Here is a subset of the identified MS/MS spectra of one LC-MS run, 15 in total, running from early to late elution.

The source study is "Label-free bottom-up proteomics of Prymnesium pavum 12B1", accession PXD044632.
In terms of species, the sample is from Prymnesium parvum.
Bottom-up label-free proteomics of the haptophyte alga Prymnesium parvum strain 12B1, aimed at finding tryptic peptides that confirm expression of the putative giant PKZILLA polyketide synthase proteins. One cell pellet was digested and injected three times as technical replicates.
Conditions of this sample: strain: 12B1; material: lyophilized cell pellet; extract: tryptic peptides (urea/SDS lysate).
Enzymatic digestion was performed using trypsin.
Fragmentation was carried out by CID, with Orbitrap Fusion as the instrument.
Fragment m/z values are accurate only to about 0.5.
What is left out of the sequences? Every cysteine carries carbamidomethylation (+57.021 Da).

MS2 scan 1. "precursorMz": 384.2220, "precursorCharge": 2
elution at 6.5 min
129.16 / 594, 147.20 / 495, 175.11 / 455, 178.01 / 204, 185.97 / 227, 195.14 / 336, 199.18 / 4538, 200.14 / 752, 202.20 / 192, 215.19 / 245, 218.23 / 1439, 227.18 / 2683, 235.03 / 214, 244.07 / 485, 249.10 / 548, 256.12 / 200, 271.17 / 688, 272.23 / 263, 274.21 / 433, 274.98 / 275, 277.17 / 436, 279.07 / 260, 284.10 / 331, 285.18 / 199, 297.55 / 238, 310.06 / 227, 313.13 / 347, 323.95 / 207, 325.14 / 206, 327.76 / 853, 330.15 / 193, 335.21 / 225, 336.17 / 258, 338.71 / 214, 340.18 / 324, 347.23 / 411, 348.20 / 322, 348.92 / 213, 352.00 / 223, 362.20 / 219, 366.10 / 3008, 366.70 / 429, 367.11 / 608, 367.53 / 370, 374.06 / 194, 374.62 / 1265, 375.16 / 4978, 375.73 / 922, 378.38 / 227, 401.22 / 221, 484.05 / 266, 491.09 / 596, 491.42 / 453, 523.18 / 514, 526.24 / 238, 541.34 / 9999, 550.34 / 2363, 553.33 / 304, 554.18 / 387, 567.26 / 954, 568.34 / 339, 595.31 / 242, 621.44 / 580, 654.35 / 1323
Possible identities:
1. LLGHEAK 99%
Precursor mass error: -5.6 ppm | Matched intensity: 58%
Peak assignments:
129.16	y1-H2O
147.20	y1
199.18	a2
218.23	y2
227.18	b2
327.76	y6++
347.23	y3
375.16	precursor-H2O++
541.34	y5
550.34	b5
621.44	b6
654.35	y6

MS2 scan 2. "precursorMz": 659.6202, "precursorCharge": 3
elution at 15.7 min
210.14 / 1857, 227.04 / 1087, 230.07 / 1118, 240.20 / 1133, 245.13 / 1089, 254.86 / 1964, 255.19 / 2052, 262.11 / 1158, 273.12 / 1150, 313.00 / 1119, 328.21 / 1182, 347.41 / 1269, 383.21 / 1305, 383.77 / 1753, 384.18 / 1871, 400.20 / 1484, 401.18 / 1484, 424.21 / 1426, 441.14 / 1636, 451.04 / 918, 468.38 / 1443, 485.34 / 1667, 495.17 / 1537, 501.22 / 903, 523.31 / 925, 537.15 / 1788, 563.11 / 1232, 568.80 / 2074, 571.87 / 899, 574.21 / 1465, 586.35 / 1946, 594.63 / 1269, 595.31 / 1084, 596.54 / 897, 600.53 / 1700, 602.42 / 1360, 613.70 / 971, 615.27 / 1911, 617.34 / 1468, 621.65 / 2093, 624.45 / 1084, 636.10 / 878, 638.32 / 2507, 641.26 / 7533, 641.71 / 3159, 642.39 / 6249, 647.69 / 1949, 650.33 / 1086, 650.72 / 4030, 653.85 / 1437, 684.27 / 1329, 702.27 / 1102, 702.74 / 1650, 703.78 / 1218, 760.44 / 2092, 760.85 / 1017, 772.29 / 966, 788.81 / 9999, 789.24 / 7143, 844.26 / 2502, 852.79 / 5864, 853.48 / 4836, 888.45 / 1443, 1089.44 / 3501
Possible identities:
1. GGSAQGDESDSDSGRPTPTR 90%
Precursor mass error: -4.0 ppm | Matched intensity: 30%
Peak assignments:
255.19	b4-H2O
273.12	b4
383.21	b5-H2O
384.18	b5-NH3
401.18	b5
441.14	b6-NH3
537.15	y10++
638.32	y12++
653.85	precursor-H2O+++
684.27	b8-H2O
702.27	b8
702.74	y13++
760.44	y14++
772.29	b9-NH3
788.81	y15++
852.79	y16++
888.45	y17++

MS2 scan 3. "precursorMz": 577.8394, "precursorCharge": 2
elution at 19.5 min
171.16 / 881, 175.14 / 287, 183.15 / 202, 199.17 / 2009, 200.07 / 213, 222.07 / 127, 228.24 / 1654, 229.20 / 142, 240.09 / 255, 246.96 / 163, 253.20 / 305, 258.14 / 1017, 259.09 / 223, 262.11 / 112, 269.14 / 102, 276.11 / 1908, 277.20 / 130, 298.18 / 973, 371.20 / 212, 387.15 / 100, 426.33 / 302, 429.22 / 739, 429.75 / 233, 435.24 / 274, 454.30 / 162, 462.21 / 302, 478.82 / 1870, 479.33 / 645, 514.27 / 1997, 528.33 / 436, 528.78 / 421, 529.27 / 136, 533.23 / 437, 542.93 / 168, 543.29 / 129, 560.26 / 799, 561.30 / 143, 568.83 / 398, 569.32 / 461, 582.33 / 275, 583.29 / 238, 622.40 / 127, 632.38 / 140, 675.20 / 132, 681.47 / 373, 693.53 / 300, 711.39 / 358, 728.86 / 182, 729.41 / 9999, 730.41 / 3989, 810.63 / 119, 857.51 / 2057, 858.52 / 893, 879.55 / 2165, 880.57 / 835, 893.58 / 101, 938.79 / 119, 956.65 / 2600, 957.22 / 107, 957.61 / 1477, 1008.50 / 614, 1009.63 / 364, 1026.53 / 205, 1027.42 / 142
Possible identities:
1. VVVKPVAGEEK 99%
Precursor mass error: -5.6 ppm | Matched intensity: 73%
Peak assignments:
171.16	a2
199.17	b2
258.14	y2-H2O or y5-H2O++
276.11	y2
298.18	b3
426.33	b4
429.22	y8++
462.21	y4
478.82	y9++
528.33	y10++
533.23	y5
568.83	precursor-H2O++
622.40	b6
693.53	b7
711.39	y7-H2O
729.41	y7
730.41	y7 isotope
857.51	y8
858.52	y8 isotope
879.55	b9
880.57	b9 isotope
956.65	y9
1008.50	b10
1009.63	b10 isotope

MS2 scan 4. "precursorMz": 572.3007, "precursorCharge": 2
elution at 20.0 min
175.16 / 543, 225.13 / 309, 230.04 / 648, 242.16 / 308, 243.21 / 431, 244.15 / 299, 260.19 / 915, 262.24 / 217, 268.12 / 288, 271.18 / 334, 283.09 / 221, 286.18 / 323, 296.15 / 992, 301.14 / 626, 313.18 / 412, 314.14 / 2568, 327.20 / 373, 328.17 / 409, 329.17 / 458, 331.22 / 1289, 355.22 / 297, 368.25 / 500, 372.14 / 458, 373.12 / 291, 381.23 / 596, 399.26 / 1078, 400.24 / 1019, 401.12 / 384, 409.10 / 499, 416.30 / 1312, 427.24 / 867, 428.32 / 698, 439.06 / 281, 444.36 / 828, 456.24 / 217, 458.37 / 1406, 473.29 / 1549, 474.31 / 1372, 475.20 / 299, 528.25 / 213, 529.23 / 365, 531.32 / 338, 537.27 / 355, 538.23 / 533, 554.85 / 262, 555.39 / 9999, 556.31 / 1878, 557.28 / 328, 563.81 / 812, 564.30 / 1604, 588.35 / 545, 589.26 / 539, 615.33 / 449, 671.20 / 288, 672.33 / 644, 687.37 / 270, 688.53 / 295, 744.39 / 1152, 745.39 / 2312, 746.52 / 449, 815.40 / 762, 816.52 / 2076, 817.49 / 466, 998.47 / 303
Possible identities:
1. GGDVAGVDPTKK 99%
Precursor mass error: -5.5 ppm | Matched intensity: 17%
Peak assignments:
230.04	b3
301.14	a4
329.17	b4
372.14	a5
399.26	y8-H2O++
456.24	y4-NH3
473.29	y4
528.25	a7
538.23	b7-H2O
588.35	y5
671.20	b8
687.37	y6
744.39	y7
815.40	y8

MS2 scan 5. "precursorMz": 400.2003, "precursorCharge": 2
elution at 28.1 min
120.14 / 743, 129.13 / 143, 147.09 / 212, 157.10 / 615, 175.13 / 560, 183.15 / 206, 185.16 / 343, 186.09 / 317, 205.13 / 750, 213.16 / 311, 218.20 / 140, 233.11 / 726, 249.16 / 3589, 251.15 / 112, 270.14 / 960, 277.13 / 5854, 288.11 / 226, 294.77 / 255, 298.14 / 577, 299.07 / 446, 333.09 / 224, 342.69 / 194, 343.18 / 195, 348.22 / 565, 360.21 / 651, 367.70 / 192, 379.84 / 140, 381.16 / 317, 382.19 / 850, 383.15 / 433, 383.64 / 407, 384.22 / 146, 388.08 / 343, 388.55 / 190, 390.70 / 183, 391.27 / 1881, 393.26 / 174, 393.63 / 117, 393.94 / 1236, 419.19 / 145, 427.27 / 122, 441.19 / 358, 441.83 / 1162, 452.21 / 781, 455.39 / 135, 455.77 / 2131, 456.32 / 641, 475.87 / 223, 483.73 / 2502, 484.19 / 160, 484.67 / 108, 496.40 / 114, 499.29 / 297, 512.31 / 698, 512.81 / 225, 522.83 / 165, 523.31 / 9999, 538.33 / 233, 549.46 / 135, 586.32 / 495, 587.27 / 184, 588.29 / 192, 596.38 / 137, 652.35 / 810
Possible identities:
1. FEAAYAK 99%
Precursor mass error: -6.4 ppm | Matched intensity: 50%
Peak assignments:
147.09	y1
249.16	a2
277.13	b2
348.22	b3
381.16	y3
391.27	precursor-H2O++
452.21	y4
523.31	y5
652.35	y6

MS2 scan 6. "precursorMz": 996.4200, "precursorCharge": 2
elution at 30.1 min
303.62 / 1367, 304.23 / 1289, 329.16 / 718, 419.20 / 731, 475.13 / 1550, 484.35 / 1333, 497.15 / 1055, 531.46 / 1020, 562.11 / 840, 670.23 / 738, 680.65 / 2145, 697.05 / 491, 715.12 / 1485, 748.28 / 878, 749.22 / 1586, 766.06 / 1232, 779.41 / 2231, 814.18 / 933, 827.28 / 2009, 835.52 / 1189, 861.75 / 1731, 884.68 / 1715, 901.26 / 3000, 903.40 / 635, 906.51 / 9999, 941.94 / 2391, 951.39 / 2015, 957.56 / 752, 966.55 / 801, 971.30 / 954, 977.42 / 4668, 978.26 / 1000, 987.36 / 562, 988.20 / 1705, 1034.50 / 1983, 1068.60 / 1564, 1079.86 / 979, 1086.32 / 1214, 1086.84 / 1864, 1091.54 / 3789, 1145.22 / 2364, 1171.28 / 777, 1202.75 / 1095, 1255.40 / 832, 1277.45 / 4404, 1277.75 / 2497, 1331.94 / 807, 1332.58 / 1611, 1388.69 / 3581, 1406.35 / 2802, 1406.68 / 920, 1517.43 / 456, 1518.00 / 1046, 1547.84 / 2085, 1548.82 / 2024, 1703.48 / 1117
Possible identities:
1. GEGAEAAEGEGGAASGESGEAAK 99%
Precursor mass error: -4.9 ppm | Matched intensity: 43%
Peak assignments:
475.13	y5
497.15	b6-H2O
562.11	y6
715.12	b8
748.28	y8
766.06	y18-H2O++
835.52	y9
901.26	b10
903.40	y21++
906.51	y10
977.42	y11
978.26	y11 isotope
1034.50	y12
1086.32	b13
1091.54	y13
1277.45	y15
1406.68	y16
1517.43	b18
1703.48	b20

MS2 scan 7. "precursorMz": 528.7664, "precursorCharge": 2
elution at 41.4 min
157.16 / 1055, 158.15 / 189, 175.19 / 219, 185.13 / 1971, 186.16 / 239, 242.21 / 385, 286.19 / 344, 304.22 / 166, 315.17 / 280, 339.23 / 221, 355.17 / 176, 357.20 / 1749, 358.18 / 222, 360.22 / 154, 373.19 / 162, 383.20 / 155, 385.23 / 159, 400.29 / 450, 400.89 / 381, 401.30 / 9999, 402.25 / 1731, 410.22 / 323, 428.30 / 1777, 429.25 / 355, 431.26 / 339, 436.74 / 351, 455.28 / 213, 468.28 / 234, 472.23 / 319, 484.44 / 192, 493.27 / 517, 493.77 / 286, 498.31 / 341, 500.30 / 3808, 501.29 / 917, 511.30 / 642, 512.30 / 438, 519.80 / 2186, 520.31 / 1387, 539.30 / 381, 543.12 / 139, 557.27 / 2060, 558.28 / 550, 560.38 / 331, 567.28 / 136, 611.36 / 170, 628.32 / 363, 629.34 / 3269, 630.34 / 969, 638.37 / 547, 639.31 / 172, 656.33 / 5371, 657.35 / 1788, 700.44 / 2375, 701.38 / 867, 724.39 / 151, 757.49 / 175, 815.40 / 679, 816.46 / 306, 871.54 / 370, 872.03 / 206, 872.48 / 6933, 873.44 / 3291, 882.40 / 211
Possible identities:
1. ALGDAEVPER 99%
Precursor mass error: -6.1 ppm | Matched intensity: 88%
Peak assignments:
157.16	a2 or y1-H2O
175.19	y1
185.13	b2
242.21	b3
286.19	y2-H2O
304.22	y2
315.17	y5++
339.23	b4-H2O
357.20	b4
358.18	b4 isotope
401.30	y3
402.25	y3 isotope
410.22	b5-H2O
428.30	b5
429.25	b5 isotope
436.74	y8++
493.27	y9++
500.30	y4
501.29	y4 isotope
519.80	precursor-H2O++
539.30	b6-H2O
557.27	b6
558.28	b6 isotope
611.36	y5-H2O
628.32	a7
629.34	y5
630.34	y5 isotope
638.37	b7-H2O
639.31	b7-H2O isotope
656.33	b7
657.35	b7 isotope
700.44	y6
701.38	y6 isotope
815.40	y7
816.46	y7 isotope
872.48	y8
873.44	y8 isotope
882.40	b9

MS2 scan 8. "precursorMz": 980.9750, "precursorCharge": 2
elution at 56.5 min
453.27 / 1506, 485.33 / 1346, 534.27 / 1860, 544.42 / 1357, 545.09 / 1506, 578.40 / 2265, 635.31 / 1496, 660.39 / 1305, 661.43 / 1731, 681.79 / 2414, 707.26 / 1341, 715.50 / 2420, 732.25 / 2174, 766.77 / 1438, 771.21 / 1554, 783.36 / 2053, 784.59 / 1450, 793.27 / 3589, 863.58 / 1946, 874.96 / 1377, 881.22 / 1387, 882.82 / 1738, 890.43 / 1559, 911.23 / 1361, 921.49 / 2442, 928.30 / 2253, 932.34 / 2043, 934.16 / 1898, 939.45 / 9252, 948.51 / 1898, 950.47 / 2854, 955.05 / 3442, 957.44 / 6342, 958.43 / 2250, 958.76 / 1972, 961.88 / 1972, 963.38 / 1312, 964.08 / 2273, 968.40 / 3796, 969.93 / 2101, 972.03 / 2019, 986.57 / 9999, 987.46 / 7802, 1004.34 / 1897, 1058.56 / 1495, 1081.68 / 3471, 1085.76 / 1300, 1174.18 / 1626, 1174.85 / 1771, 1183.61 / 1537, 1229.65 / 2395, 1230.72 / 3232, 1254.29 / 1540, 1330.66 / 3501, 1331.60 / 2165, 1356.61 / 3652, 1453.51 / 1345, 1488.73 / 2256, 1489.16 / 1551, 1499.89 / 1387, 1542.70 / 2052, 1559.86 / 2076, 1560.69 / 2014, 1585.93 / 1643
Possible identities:
1. SNTVASATGSVPASAGLNGDGK 90%
Precursor mass error: -7.3 ppm | Matched intensity: 36%
Peak assignments:
660.39	y7
715.50	b8-NH3
732.25	b8
957.44	b11-H2O
972.03	precursor-H2O++
986.57	y11
987.46	y11 isotope
1085.76	y12
1229.65	y14
1230.72	b14
1330.66	y15
1331.60	y15 isotope
1488.73	y17
1542.70	y18-NH3
1559.86	y18
1560.69	y18 isotope
1585.93	b18

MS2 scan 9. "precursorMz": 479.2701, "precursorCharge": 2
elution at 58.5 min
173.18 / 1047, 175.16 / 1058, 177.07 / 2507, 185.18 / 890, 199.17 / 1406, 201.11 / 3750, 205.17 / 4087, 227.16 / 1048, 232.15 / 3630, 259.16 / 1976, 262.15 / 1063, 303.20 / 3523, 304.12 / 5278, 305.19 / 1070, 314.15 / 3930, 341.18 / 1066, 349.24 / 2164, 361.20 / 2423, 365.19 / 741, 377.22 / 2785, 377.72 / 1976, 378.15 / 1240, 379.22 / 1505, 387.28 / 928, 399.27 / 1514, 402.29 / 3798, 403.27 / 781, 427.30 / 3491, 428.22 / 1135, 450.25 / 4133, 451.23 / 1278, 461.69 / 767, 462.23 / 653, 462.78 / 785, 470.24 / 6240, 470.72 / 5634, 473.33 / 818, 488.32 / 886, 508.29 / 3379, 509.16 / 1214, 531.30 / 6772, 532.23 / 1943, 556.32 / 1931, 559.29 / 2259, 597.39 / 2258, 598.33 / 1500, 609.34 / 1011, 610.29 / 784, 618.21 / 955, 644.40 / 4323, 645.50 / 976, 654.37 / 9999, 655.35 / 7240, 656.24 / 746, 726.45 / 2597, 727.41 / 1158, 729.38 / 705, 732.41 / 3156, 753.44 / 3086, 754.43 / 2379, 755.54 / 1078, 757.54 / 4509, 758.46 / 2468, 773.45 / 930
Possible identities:
1. AELLEVAGR 99%
Precursor mass error: -3.6 ppm | Matched intensity: 40%
Peak assignments:
173.18	a2
175.16	y1
201.11	b2
232.15	y2
303.20	y3
314.15	b3
379.22	y7++
402.29	y4
403.27	y4 isotope
427.30	b4
428.22	b4 isotope
470.24	precursor-H2O++
531.30	y5
532.23	y5 isotope
556.32	b5
644.40	y6
645.50	y6 isotope
726.45	b7
727.41	b7 isotope
757.54	y7
758.46	y7 isotope

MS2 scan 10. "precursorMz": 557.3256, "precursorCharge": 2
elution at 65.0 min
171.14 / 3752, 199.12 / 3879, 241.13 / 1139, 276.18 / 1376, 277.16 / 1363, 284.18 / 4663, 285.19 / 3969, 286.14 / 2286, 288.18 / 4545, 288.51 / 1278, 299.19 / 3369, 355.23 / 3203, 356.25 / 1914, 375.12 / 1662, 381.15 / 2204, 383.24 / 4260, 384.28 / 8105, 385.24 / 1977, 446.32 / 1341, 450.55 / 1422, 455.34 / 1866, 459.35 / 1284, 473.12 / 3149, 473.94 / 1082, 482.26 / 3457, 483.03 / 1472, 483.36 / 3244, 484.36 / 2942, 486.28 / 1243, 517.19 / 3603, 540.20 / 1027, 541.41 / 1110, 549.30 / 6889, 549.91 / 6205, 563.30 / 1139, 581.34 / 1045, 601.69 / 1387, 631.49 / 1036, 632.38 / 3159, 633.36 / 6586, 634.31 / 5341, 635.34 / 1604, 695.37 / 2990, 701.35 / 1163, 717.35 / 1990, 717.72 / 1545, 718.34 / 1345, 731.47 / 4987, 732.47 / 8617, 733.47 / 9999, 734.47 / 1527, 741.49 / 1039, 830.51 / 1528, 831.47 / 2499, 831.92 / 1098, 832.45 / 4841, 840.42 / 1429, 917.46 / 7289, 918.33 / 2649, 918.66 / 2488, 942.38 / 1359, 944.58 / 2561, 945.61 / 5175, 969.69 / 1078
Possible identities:
1. VALVVADAVEK 90%
Precursor mass error: -6.7 ppm | Matched intensity: 18%
Peak assignments:
171.14	b2
276.18	y2
284.18	b3
355.23	a4
375.12	y3
383.24	b4
446.32	y4
482.26	b5
632.38	y6
731.47	y7
830.51	y8

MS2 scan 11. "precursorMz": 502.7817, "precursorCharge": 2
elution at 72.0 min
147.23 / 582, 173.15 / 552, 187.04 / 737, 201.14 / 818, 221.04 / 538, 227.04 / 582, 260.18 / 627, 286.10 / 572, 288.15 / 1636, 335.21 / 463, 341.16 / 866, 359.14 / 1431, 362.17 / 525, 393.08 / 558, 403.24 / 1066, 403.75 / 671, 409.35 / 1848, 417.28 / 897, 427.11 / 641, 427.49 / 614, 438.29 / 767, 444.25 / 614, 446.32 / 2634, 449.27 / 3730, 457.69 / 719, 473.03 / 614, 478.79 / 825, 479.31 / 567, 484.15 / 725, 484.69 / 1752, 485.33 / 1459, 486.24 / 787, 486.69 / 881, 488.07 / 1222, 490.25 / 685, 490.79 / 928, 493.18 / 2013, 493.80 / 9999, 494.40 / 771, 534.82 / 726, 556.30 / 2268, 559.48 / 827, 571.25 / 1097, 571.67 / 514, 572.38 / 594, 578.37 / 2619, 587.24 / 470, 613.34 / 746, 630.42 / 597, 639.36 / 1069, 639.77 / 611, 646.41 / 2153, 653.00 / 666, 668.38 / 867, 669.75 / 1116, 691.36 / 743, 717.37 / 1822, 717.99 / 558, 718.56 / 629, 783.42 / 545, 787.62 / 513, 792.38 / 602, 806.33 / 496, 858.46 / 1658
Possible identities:
1. [+42.0106]-SGTASLSVIK 99%
Precursor mass error: -6.1 ppm | Matched intensity: 34%
Peak assignments:
147.23	y1
187.04	b2
288.15	b3
341.16	b4-H2O
359.14	b4 or y3
446.32	y4
493.80	precursor-H2O++
559.48	y5
646.41	y6 or b7
717.37	y7
858.46	b9

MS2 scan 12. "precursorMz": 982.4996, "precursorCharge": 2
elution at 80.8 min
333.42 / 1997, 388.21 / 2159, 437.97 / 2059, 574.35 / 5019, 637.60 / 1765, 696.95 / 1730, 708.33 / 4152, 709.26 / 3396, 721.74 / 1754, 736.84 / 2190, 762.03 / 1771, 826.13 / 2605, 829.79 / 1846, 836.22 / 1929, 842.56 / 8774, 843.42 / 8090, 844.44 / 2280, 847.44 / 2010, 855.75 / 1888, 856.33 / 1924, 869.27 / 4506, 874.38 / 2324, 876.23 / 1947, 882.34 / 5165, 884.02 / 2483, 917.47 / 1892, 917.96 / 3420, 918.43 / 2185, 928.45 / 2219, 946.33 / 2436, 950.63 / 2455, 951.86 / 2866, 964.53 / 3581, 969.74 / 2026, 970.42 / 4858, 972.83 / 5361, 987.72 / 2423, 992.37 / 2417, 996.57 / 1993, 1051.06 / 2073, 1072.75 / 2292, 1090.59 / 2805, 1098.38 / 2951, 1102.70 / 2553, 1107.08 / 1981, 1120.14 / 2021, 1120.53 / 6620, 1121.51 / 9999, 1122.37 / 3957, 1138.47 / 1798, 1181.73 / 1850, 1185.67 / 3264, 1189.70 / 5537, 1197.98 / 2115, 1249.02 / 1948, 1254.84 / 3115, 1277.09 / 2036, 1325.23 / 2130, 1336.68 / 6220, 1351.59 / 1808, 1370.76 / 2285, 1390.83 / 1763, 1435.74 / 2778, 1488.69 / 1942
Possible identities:
1. LLSSGAVM[+15.9949]SDDNLALQVSK 99%
Precursor mass error: -4.4 ppm | Matched intensity: 17%
Peak assignments:
574.35	y5
826.13	y16++
869.27	y17++
987.72	y9
1102.70	y10
1189.70	y11
1336.68	y12
1390.83	b14
1435.74	y13

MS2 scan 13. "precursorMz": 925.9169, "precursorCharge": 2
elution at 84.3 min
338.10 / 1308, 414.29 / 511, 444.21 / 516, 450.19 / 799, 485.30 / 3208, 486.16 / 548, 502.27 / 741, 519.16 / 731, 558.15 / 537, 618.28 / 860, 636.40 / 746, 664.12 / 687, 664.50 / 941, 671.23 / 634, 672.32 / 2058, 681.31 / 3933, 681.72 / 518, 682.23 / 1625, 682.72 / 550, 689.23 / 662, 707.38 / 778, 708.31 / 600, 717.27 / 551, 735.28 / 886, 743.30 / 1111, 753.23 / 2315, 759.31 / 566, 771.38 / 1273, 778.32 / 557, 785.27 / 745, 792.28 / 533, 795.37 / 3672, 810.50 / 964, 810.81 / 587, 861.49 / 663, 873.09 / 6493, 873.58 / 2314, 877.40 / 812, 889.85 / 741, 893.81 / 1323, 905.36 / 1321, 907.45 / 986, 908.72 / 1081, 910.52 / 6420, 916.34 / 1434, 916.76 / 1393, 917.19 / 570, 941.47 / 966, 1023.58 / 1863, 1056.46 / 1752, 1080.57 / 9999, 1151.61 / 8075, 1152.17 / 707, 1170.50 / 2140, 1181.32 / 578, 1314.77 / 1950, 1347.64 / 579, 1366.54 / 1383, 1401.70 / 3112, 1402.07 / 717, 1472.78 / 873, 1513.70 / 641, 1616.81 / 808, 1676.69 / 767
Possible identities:
1. SM[+15.9949]GSASYAGIDNPVFYR 99%
Precursor mass error: -6.1 ppm | Matched intensity: 66%
Peak assignments:
338.10	y2
450.19	b5
485.30	y3
486.16	y3 isotope
519.16	b6-H2O
672.32	a7
681.31	y5
743.30	a8
753.23	b8-H2O
771.38	b8
778.32	y6-NH3
795.37	y6
873.58	y16-H2O++
910.52	y7
916.76	precursor-H2O++
941.47	b10
1023.58	y8
1056.46	b11
1080.57	y9
1151.61	y10
1170.50	b12
1314.77	y11
1366.54	b14
1401.70	y12
1472.78	y13
1513.70	b15
1616.81	y15
1676.69	b16

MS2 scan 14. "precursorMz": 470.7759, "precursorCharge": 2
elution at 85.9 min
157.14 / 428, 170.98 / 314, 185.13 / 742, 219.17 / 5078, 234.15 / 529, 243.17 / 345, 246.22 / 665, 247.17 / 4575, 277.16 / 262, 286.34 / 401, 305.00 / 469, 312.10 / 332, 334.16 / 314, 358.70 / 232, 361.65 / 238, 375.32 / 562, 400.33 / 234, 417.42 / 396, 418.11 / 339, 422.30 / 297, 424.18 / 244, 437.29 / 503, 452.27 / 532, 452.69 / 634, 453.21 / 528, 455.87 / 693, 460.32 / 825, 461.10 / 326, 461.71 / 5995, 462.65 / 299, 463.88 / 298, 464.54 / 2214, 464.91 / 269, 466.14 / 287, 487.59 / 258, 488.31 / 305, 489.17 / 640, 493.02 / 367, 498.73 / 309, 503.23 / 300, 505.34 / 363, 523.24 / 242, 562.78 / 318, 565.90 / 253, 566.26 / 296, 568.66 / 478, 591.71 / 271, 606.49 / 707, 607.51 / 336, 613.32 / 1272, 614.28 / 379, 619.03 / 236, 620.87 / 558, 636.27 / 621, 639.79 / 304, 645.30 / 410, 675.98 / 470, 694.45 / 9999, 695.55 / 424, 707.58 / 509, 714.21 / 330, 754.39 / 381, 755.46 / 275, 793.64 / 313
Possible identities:
1. FVSFILSK 95%
Precursor mass error: -6.1 ppm | Matched intensity: 53%
Peak assignments:
219.17	a2
234.15	y2
247.17	b2
334.16	b3
460.32	y4
461.71	precursor-H2O++
694.45	y6
695.55	y6 isotope

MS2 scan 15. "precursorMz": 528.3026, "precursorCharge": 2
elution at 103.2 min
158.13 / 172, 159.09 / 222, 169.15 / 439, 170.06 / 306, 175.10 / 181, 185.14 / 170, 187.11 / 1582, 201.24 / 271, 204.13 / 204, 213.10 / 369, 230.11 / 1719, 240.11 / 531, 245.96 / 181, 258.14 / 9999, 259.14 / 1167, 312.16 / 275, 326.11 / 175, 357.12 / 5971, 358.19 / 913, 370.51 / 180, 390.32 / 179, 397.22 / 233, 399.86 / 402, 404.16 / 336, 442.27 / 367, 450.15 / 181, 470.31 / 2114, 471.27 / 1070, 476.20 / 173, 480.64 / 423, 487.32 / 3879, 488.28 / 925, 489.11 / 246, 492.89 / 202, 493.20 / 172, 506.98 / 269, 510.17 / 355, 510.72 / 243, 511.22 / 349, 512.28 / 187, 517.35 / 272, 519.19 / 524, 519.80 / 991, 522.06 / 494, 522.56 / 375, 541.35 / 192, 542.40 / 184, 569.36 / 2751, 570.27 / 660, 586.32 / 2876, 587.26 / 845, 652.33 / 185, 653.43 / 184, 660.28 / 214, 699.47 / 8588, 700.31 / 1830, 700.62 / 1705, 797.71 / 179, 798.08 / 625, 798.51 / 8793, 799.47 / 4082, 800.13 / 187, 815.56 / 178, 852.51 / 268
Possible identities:
1. AWVIVPWGK 99%
Precursor mass error: -5.4 ppm | Matched intensity: 80%
Peak assignments:
159.09	Imm-W
187.11	y2-NH3
204.13	y2
230.11	a2
240.11	b2-H2O
258.14	b2
357.12	b3
358.19	b3 isotope
399.86	y7++
442.27	a4
470.31	b4
487.32	y4
488.28	y4 isotope
492.89	y8++
569.36	b5
570.27	b5 isotope
586.32	y5
587.26	y5 isotope
699.47	y6
700.31	y6 isotope
798.51	y7
799.47	y7 isotope
852.51	b7